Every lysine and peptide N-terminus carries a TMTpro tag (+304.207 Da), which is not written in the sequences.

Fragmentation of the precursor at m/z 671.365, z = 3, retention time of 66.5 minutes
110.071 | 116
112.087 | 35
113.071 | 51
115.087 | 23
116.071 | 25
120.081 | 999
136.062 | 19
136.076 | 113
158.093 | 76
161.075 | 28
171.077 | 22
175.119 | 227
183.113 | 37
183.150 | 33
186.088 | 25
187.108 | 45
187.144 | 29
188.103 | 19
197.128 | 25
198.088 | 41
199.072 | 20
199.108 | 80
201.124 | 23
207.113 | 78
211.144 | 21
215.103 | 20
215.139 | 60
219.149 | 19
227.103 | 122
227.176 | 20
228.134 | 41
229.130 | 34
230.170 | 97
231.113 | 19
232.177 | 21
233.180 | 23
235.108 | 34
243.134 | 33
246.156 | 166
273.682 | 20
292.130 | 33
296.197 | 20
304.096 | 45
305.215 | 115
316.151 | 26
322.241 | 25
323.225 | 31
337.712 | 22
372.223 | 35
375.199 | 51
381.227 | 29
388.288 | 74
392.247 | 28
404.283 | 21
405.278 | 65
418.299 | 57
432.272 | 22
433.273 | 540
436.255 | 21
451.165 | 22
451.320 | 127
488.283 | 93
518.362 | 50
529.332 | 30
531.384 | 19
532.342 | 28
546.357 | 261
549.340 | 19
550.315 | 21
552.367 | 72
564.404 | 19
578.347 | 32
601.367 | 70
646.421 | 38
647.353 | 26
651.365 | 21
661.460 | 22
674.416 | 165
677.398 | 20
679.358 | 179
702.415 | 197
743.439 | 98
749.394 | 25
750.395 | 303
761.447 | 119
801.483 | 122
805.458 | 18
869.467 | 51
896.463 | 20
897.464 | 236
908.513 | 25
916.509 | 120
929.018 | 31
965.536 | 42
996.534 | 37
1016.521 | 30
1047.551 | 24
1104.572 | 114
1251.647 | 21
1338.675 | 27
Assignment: QLQSFGMDVTLLEAR
Confidence in the match: 0.99
Backbone bonds with an ion: 14 of 14
Protein: Lysine-specific histone demethylase 1A (KDM1A, O60341)
Residues: 296-310
Protein's organism: Homo sapiens
Assignments:
120.081: imm. F
433.273: b1
546.357: b2
175.119: y1
702.415: y6
246.156: y2
674.416: b3
801.483: y7
916.509: y8
761.447: b4
305.215: cleaved tag
1104.572: y10
743.439: b4-H2O
488.283: y4
207.113: int. SF-CO
158.093: y1-NH3
601.367: y5
405.278: a1
215.139: int. TL
375.199: y3
518.362: a2
304.096: int. GMD
187.108: int. DV-CO
965.536: b6
646.421: a3
183.113: int. VT-H2O
112.087: imm. R-NH3
235.108: int. SF
229.130: y2-NH3
292.130: int. SFG
243.134: int. LE
529.332: b2-NH3
187.144: int. TL-CO
1338.675: y12
316.151: int. DVT
197.128: int. TL-H2O
908.513: b5
1047.551: y9
201.124: int. VT
451.165: int. FGMD
1251.647: y11
215.103: int. DV
227.176: int. LL
188.103: y3^2

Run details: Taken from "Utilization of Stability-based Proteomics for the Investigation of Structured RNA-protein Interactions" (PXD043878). The biological source of the sample is Homo sapiens. The sample: strain: LNCaP; material: nuclear lysate. The peptides come from proteins digested with trypsin. Data were collected with HCD fragmentation on Orbitrap Exploris 480.